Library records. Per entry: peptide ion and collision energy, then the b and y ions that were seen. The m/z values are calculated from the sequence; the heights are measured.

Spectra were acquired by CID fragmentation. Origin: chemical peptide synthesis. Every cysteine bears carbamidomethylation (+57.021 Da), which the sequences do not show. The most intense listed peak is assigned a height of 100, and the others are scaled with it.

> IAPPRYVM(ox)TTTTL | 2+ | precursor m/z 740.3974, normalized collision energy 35
233.150	1	y2
282.181	1	b3
334.197	1	y3
379.234	1	b4
399.237	1	b7++
435.245	1	y4
472.755	1	b8++
523.279	1	b9++
535.335	1	b5
536.293	1	y5
573.802	3	b10++
599.810	1	y10++
624.326	3	b11++
648.337	100	y11++
674.850	6	b12++
683.328	3	y6
683.855	3	y12++
698.398	1	b6
782.396	1	y7
797.467	2	b7
944.502	2	b8
945.460	1	y8
1045.550	1	b9
1101.561	1	y9
1146.598	3	b10
1198.614	1	y10
1247.645	2	b11
1295.666	2	y11
1348.693	1	b12

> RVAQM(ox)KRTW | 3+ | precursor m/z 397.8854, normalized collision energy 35
164.111	1	b3++
205.097	22	y1
228.140	19	b4++
231.627	1	y3++
256.177	10	b2
306.145	19	y2
327.214	61	b3
369.192	29	y5++
433.221	5	y6++
443.756	33	b7++
455.272	90	b4
462.246	100	y3
468.740	9	y7++
494.279	23	b8++
518.274	16	y8++
590.341	66	y4
602.308	16	b5
730.403	1	b6
737.376	12	y5
865.435	1	y6
936.472	1	y7

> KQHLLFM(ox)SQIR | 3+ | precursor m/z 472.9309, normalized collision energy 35
129.084	1	b2++
175.119	10	y1
208.634	1	y3++
252.150	2	y4++
254.156	5	b4++
257.161	4	b2
288.203	32	y2
310.698	56	b5++
325.668	8	y5++
384.232	69	b6++
394.220	26	b3
399.202	71	y6++
416.262	17	y3
455.744	38	y7++
457.749	46	b7++
501.266	6	b8++
503.294	100	y4
507.304	28	b4
512.286	10	y8++
565.295	11	b9++
580.816	24	y9++
620.388	44	b5
621.837	25	b10++
644.845	17	y10++
650.329	72	y5
767.456	11	b6
797.397	59	y6
910.482	5	y7
914.492	1	b7
1001.524	1	b8
1023.566	1	y8
1129.582	1	b9